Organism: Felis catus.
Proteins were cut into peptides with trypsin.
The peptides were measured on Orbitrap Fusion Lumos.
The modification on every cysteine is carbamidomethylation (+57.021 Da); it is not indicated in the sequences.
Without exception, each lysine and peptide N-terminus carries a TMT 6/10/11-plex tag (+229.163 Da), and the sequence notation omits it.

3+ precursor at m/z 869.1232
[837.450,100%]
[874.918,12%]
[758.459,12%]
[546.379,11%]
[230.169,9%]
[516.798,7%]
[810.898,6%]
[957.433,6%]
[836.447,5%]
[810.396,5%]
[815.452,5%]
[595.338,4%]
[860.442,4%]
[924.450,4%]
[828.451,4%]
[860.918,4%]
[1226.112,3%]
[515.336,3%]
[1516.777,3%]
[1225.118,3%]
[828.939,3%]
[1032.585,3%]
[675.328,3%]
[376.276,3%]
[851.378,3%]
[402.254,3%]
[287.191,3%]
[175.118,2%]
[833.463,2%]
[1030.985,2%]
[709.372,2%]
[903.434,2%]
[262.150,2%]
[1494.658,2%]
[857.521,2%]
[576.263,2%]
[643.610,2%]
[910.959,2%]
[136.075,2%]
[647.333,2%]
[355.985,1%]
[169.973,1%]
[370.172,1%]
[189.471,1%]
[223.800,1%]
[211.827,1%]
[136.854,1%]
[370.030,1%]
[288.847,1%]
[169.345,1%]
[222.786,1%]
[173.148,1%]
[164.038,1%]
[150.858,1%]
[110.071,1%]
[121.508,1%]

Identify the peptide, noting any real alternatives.
- DCAVKPCQSDEVPDGIK | high, 99%

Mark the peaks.
y1 = 376.276 | y3 = 546.379 | y5 = 758.459 | y6 = 857.521 | b3 = 576.263 | b4 = 675.328 | b5 = 1032.585 | b5^2 = 516.798 | b8^2 = 709.372 | b10^2 = 810.396 | b11^2 = 874.918 | b12^2 = 924.450 | a4 = 647.333 | cleaved tag = 230.169 | b10^2 M+1 = 810.898

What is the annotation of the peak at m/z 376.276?
m/z 376.276 represents y1, namely the last residue (K), charge 1+.

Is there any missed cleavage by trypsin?
None were missed.